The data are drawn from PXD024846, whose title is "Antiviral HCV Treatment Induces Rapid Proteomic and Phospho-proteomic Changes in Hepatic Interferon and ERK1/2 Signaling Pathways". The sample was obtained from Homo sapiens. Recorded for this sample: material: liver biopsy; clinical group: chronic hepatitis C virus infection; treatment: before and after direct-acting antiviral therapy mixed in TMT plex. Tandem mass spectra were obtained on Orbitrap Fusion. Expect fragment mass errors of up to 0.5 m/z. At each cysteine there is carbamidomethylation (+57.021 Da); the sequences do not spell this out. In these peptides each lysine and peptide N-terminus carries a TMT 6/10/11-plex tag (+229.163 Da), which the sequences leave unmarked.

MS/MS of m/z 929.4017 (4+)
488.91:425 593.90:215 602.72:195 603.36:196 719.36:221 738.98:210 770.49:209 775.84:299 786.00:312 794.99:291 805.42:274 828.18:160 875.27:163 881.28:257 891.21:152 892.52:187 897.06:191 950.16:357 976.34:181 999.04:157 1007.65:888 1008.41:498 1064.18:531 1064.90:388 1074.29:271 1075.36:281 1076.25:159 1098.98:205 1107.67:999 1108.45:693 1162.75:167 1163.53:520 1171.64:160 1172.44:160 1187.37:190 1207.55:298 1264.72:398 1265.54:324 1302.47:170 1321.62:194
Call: no reliable match
Precursor neutral mass: 3713.578 Da